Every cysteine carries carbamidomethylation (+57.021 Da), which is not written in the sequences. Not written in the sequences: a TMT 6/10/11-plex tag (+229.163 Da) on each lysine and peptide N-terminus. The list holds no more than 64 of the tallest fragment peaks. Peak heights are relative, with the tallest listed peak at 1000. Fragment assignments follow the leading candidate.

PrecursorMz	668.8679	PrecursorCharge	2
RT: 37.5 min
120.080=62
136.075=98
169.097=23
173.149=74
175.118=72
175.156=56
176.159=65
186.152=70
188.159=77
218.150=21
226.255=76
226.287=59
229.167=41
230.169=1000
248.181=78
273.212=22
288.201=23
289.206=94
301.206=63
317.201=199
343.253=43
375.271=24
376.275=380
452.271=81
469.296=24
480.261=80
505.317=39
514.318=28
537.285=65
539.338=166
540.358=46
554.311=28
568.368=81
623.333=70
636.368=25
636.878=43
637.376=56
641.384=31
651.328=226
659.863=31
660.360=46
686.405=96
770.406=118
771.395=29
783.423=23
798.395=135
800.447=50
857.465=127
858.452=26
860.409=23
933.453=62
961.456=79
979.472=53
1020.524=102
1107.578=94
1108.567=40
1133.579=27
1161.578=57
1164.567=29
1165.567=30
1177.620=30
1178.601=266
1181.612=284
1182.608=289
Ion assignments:
376.275: y1+
539.338: y2+
686.405: y3+
800.447: y4+
857.465: y5+
1020.524: y6+
317.201: b1+
480.261: b2+
537.285: b3+
651.328: b4+
798.395: b5+
961.456: b6+
783.423: y4-NH3+
289.206: a1+
452.271: a2+
623.333: a4+
659.863: parent-H2O++
120.080: immonium F
136.075: immonium Y
230.169: tag ion
660.360: parent-H2O++ M+1
Match: SYGNFYK
Conf.: secure
PTMs: only the fixed ones; Theoretical neutral mass: 1335.7229 Da; Precursor mass error: -1.2 ppm; Bonds covered: 6 of 6; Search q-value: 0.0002; Protein match: 3'-5' exoribonuclease 1 (ERI1, Q8IV48); Measured neutral mass: 1335.721 Da

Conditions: Origin (species): Homo sapiens. The sample: strain: SaOS-2; material: osteosarcoma cells; tmt mix: MST4 overexpression and empty vector control, three replicates each. Protein digestion was performed with trypsin. Instrument: Orbitrap Fusion (fragmentation by HCD).